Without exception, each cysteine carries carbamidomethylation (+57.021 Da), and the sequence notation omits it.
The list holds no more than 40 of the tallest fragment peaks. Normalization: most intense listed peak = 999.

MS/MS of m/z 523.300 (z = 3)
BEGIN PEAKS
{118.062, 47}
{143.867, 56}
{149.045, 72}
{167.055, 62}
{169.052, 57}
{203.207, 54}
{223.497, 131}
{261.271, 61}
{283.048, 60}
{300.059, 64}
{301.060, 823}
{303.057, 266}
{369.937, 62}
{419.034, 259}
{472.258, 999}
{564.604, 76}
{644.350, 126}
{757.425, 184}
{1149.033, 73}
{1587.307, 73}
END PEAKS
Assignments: 472.258 is y4 | 644.350 is y6 +AT | 757.425 is y7 +I
Putative peptide: QLLNAATVIATPPMK, 60%; or something unlisted, 40%
Precursor neutral mass: 1566.878 Da

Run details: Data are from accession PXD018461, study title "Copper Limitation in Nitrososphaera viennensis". The sample comes from Nitrososphaera viennensis EN76. Sample details: strain: EN76; material: cells; treatment: copper limitation (TETA chelator); time: 13 days; extract: TRIzol protein extract. The peptides result from digestion with trypsin. Mass spectrometer: Q Exactive Plus. Fragments with a clear isotope pattern were recalculated as singly charged ions.